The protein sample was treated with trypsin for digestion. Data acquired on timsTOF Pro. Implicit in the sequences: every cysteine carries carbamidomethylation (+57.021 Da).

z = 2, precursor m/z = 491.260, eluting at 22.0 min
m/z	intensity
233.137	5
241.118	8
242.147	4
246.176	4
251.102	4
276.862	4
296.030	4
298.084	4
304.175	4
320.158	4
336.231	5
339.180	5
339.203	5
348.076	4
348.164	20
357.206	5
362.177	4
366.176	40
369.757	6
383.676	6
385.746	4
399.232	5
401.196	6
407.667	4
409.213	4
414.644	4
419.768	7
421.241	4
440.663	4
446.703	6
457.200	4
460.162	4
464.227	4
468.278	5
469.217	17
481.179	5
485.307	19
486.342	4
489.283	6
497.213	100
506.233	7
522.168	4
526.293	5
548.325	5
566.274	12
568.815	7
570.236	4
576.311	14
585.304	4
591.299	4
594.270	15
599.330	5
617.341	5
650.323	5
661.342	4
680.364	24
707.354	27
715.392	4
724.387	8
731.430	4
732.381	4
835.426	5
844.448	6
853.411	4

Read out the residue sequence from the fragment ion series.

A precursor at m/z 491.260 with charge 2+ means a neutral mass of 980.505 Da.

b ladder, read from the N-terminal end, beginning with a proton (1.007):
b? 366.176: +365.169 = a gap, not read here
b? 497.213: +131.037 = M
b? 594.270: +97.057 = P
b? 707.354: +113.084 = L/I
b? 835.426: +128.072 = Q
From the final b ion to the full peptide (MH+, water subtracted): 128.08 = K

Sequence with mass gaps: [365.169]MPLQK. I and L are not distinguished.

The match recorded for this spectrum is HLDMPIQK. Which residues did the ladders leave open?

365.169 Da is HLD, whose residues add up to 365.170.
The peptide's calculated mass is 980.511 Da.

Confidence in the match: 95%
Peak assignments: y4 at 485.307, y7 at 844.448, b3 at 366.176, b4 at 497.213, b5 at 594.270, b6 at 707.354, b7 at 835.426, y4-NH3 at 468.278, y5-NH3 at 599.330, b2-H2O at 233.137, b3-H2O at 348.164, a4 at 469.217, a5 at 566.274, internal-IQ at 242.147, internal-PIQ at 339.203